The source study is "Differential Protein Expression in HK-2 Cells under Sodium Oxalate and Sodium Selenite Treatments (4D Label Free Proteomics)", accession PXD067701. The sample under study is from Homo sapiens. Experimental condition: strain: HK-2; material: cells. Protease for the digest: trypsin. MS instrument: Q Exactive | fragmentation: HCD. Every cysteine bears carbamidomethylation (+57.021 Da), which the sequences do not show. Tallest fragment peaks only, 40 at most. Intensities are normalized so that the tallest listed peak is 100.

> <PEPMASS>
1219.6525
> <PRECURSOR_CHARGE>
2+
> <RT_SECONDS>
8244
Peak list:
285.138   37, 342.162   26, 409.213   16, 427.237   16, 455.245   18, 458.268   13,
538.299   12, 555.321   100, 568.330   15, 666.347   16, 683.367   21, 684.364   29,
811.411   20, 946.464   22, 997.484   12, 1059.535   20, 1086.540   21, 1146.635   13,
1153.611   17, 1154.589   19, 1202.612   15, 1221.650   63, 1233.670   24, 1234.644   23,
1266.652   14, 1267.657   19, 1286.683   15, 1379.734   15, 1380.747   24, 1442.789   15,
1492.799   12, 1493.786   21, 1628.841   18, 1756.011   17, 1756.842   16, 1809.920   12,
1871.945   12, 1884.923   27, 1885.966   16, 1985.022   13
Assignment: FHGILDQGEGVLIIFDEPPVDK (99%)
Molecular formula: C113H172N26O34
Theoretical neutral mass: 2437.2529 Da
Intensity explained: 54%
Backbone bonds with an ion: 13 of 21
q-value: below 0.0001
Order not fixed by the main ion series: F1-H2, G8-E9, G10-L12, F15-D16, P19-K22
Annotated peaks: 285.138 (b2) | 342.162 (b3) | 409.213 (int(PPVD)) | 455.245 (b4) | 458.268 (y4) | 538.299 (y5-NH3) | 555.321 (y5) | 568.330 (b5) | 666.347 (y6-H2O) | 683.367 (b6) | 684.364 (y6) | 811.411 (b7) | 946.464 (y8) | 997.484 (b9) | 1059.535 (y9) | 1266.652 (b12) | 1267.657 (b12 isotope) | 1379.734 (b13) | 1380.747 (b13 isotope) | 1492.799 (b14)